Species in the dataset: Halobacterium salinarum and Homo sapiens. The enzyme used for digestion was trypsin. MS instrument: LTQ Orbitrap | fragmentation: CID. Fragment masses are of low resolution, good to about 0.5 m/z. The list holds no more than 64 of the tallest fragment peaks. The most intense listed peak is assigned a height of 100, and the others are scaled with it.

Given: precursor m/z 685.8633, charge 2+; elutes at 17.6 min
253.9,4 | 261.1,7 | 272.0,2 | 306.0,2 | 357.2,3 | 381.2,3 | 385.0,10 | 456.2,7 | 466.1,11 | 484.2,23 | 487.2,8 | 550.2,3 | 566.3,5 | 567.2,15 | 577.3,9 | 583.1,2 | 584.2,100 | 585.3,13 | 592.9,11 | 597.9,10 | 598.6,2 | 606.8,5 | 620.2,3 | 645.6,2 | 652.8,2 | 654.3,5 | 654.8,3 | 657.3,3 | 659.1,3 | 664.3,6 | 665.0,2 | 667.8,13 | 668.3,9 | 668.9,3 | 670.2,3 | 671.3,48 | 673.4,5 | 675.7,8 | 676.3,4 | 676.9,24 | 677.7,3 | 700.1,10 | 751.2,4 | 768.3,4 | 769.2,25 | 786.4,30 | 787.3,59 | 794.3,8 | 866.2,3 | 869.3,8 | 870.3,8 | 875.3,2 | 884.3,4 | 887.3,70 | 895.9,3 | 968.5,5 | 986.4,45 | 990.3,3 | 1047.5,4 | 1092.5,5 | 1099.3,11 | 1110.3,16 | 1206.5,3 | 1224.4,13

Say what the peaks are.
y5 584.2
y8 887.3
b8 787.3
y6 671.3
y9 986.4
y7 786.4
b8-18 or y7-17 769.2
precursor-18^2 676.9
b5 484.2
b11 1110.3
b6-18 or y5-17 567.2
b12 1224.4
b5-18 466.1
y10 1099.3
b7 700.1
y11-18^2 597.9
b4 385.0
y8-18 869.3
y4 487.2
a5 456.2
y2 261.1
y6-17 654.3
y11^2 606.8
b11-18 1092.5
b9 884.3
b3-18 253.9
y7-18 768.3
y10^2 550.2
y12^2 657.3
a4 357.2
b9-18 866.2
b12-18 1206.5
b3 272.0

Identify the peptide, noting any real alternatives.
- GTIIVTDSPPENK (confidence 99%)